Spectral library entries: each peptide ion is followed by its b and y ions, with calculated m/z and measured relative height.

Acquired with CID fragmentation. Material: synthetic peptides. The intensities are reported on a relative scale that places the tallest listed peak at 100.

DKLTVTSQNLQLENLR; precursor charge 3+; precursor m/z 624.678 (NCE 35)
• 244.129, 4 (b2)
• 288.203, 5 (y2)
• 322.690, 5 (y5++)
• 357.213, 5 (b3)
• 386.719, 7 (y6++)
• 402.246, 22 (y3)
• 437.237, 2 (b8++)
• 443.261, 14 (y7++)
• 458.261, 10 (b4)
• 494.259, 10 (b9++)
• 500.283, 6 (y8++)
• 531.289, 66 (y4)
• 550.801, 45 (b10++)
• 557.329, 43 (b5)
• 564.312, 11 (y9++)
• 607.828, 23 (y10++)
• 614.830, 15 (b11++)
• 644.373, 100 (y5)
• 658.377, 69 (b6)
• 671.372, 25 (b12++)
• 707.886, 18 (y12++)
• 735.894, 7 (b13++)
• 745.409, 6 (b7)
• 758.410, 9 (y13++)
• 772.431, 88 (y6)
• 792.915, 6 (b14++)
• 814.952, 10 (y14++)
• 849.457, 11 (b15++)
• 873.468, 9 (b8)
• 885.515, 12 (y7)
• 987.511, 14 (b9)
• 999.558, 10 (y8)
• 1100.595, 10 (b10)
• 1228.653, 3 (b11)

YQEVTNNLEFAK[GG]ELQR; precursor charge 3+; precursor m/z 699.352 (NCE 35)
• 292.129, 11 (b2)
• 303.178, 2 (y2)
• 394.225, 1 (y5++)
• 416.262, 3 (y3)
• 421.172, 5 (b3)
• 429.743, 2 (y6++)
• 503.277, 5 (y7++)
• 520.240, 3 (b4)
• 545.304, 6 (y4)
• 567.799, 2 (y8++)
• 624.341, 1 (y9++)
• 681.362, 2 (y10++)
• 738.384, 6 (y11++)
• 787.442, 4 (y5)
• 788.908, 27 (y12++)
• 838.442, 26 (y13++)
• 849.374, 1 (b7)
• 858.479, 4 (y6)
• 902.963, 100 (y14++)
• 961.468, 1 (b15++)
• 1005.548, 5 (y7)
• 1091.500, 1 (b9)
• 1134.590, 3 (y8)

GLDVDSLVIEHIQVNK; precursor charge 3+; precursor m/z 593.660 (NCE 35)
• 286.140, 14 (b3)
• 385.208, 10 (b4)
• 490.780, 10 (y8++)
• 540.314, 10 (y9++)
• 640.372, 10 (y11++)
• 697.886, 100 (y12++)
• 747.420, 67 (y13++)

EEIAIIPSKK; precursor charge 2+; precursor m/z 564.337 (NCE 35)
• 259.092, 14 (b2)
• 286.692, 1 (y5++)
• 372.177, 8 (b3)
• 378.753, 3 (y7++)
• 435.295, 20 (y8++)
• 443.214, 29 (b4)
• 459.293, 1 (y4)
• 491.284, 4 (b9++)
• 499.816, 10 (y9++)
• 556.298, 95 (b5)
• 572.377, 100 (y5)
• 685.461, 23 (y6)
• 756.498, 29 (y7)
• 869.582, 15 (y8)

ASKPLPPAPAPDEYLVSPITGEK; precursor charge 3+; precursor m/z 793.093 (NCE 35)
• 249.158, 1 (b5++)
• 276.155, 5 (y2)
• 287.171, 1 (b3)
• 322.684, 1 (y6++)
• 333.177, 1 (y3)
• 366.200, 3 (y7++)
• 381.729, 4 (b8++)
• 415.735, 4 (y8++)
• 430.255, 3 (b9++)
• 434.225, 8 (y4)
• 465.774, 5 (b10++)
• 497.308, 21 (b5)
• 514.300, 7 (b11++)
• 547.309, 3 (y5)
• 553.808, 5 (y10++)
• 571.814, 7 (b12++)
• 594.361, 5 (b6)
• 618.330, 8 (y11++)
• 636.335, 6 (b13++)
• 644.361, 37 (y6)
• 675.843, 3 (y12++)
• 691.414, 8 (b7)
• 717.867, 18 (b14++)
• 724.369, 38 (y13++)
• 731.393, 70 (y7)
• 759.888, 8 (y14++)
• 762.451, 26 (b8)
• 774.409, 100 (b15++)
• 808.414, 24 (y15++)
• 823.943, 18 (b16++)
• 830.462, 51 (y8)
• 843.933, 3 (y16++)
• 859.504, 2 (b9)
• 867.459, 8 (b17++)
• 892.459, 6 (y17++)
• 915.985, 5 (b18++)
• 930.541, 18 (b10)
• 940.986, 48 (y18++)
• 943.546, 17 (y9)
• 972.527, 5 (b19++)
• 997.528, 10 (y19++)
• 1023.051, 5 (b20++)
• 1027.594, 2 (b11)
• 1046.054, 14 (y20++)
• 1051.562, 11 (b21++)
• 1106.609, 9 (y10)
• 1110.102, 11 (y21++)
• 1116.083, 17 (b22++)
• 1142.620, 5 (b12)
• 1153.618, 6 (y22++)
• 1235.652, 5 (y11)
• 1271.663, 1 (b13)
• 1350.679, 1 (y12)
• 1434.726, 2 (b14)
• 1447.731, 7 (y13)
• 1518.769, 2 (y14)
• 1547.810, 1 (b15)

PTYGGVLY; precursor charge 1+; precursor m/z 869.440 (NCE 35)
• 295.165, 4 (y2)
• 362.171, 5 (b3)
• 394.234, 2 (y3)
• 419.193, 5 (b4)
• 476.214, 9 (b5)
• 508.277, 2 (y5)
• 575.282, 92 (b6)
• 671.340, 18 (y6)
• 688.366, 100 (b7)
• 772.388, 2 (y7)

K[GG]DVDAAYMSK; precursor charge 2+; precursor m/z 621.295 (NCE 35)
• 234.145, 25 (y2)
• 322.156, 2 (b5++)
• 358.172, 27 (b2)
• 365.185, 40 (y3)
• 439.206, 5 (b7++)
• 442.713, 1 (y8++)
• 457.241, 42 (b3)
• 500.226, 2 (y9++)
• 504.726, 4 (b8++)
• 528.249, 51 (y4)
• 548.242, 6 (b9++)
• 572.267, 30 (b4)
• 599.286, 38 (y5)
• 643.305, 14 (b5)
• 670.323, 53 (y6)
• 714.342, 26 (b6)
• 785.350, 74 (y7)
• 877.405, 44 (b7)
• 884.418, 100 (y8)
• 999.445, 25 (y9)
• 1008.445, 36 (b8)
• 1095.478, 15 (b9)